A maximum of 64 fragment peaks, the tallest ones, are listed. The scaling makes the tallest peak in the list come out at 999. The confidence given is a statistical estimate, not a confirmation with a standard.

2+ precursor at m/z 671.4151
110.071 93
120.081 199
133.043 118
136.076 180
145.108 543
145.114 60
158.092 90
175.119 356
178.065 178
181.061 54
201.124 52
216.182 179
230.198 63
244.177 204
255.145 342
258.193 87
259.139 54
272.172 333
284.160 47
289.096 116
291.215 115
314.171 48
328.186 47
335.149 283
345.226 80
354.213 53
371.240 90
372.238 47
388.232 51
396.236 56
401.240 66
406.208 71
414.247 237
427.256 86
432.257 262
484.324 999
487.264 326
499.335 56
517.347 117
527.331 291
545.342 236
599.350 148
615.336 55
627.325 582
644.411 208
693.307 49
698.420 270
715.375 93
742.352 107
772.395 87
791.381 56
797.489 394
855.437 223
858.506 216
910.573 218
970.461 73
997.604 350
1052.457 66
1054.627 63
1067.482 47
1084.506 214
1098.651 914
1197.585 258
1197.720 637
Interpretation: (itraq4)-VTSLVVDIVPR, 0.99
Modifications: an iTRAQ 4-plex tag on the N-terminus | Molecular formula: C58[13C]3H108N15[15N]O17 | Calculated mass: 1340.8149 Da | Error: +0.5 ppm | Share of listed intensity explained: 60% | Source protein: Acylamino-acid-releasing enzyme (Apeh, Q8R146) | Location: 340-350 | Species: Mus musculus | Precursor neutral mass: 1340.816 Da | Residues whose order the peaks leave open: none
Annotation: tag ion (145.108); y1-17 (158.092); y1 (175.119); internal-SL (201.124); a1 (216.182); b1 (244.177); y2-17 (255.145); y2 (272.172); internal-VVD (314.171); internal-VDI (328.186); b2 (345.226); y3-17 (354.213); y3 (371.240); internal-TSLV (401.240); b3-18 (414.247); internal-LVVD (427.256); b3 (432.257); y4 (484.324); a4 (517.347); b4-18 (527.331); b4 (545.342); y5 (599.350); b5 (644.411); y6 (698.420); y7 (797.489); b7 (858.506); y8 (910.573); y9 (997.604); y10 (1098.651)

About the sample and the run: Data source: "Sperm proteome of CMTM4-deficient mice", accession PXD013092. The sample was sourced from Mus musculus. Protease: trypsin. MS/MS acquired on Q Exactive.